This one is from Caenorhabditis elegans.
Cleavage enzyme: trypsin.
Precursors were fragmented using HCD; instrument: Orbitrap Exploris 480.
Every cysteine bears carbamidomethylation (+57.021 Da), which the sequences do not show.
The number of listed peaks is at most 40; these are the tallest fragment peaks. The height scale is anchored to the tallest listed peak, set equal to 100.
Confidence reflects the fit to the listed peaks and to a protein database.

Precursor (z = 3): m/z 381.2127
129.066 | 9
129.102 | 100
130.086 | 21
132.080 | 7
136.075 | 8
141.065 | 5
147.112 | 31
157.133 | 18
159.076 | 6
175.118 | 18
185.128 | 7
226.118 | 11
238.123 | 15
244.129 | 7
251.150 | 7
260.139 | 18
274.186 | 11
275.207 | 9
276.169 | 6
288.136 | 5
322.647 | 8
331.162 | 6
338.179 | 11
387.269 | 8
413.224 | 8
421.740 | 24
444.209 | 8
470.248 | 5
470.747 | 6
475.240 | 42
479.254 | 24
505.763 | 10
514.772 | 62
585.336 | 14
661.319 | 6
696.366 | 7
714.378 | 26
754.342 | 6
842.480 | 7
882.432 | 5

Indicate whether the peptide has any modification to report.
Modifications to report: none.

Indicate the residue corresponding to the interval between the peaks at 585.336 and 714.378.
Gap: 129.042 | Match: glutamate (E) | Residue mass: 129.043

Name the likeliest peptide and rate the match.
LADKEYFKK (prob. 0.99)

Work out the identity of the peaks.
- y1, 147.112
- y2, 275.207
- y4, 585.336
- y5, 714.378
- y6, 842.480
- y6(2+), 421.740
- y7(2+), 479.254
- y8(2+), 514.772
- b2, 185.128
- y1-H2O, 129.102
- y1-NH3, 130.086
- y5-H2O, 696.366
- y6-NH3(2+), 413.224
- y7-H2O(2+), 470.248
- y8-H2O(2+), 505.763
- a2, 157.133
- DK internal, 244.129
- FK internal, 276.169
- ADKE internal, 444.209
- immonium Y, 136.075
- y7-H2O(2+)+i, 470.747

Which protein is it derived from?
RNAi-Induced Longevity (ril-1, O17694), residues 116 to 124.

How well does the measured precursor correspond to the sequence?
Calc. m/z 381.2132, error -1.4 ppm.

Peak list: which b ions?
b2.